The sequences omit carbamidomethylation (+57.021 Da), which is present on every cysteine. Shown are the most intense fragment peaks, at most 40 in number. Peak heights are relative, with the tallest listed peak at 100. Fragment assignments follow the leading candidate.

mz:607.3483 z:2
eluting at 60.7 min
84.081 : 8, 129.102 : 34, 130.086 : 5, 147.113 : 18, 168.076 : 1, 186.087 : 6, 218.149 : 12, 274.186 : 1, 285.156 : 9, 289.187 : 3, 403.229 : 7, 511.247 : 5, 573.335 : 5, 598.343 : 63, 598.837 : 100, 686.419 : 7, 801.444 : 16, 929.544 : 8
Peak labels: 84.081 imm. K-NH3, 129.102 y1-H2O, 130.086 y1-NH3, 147.113 y1, 168.076 b2-H2O, 186.087 b2, 218.149 y2, 285.156 b3, 289.187 y3, 403.229 y4, 511.247 b5-NH3, 573.335 y6, 598.343 p-H2O^2, 598.837 p-NH3^2, 686.419 y7, 801.444 y8, 929.544 y9
Ranking:
#1 QGVKDIAVNAAK 0.99
PTMs: none; Monoisotopic mass: 1212.6826 Da; Matched intensity: 100%; Protein match: 2-isopropylmalate synthase (leuA, Q88P28); Species: Pseudomonas putida; Measured neutral mass: 1212.682 Da; Stretches of unproven order: Q1-G2, A7-V8

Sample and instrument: Taxon: Pseudomonas putida KT2440. Sample conditions: strain: PaW85 (KT2440 isogenic); material: whole cells; genotype: truA deletion; medium: M9 glucose + casamino acids; time: mid-log phase. Proteins were subjected to digestion with trypsin. Measured on LTQ Orbitrap XL.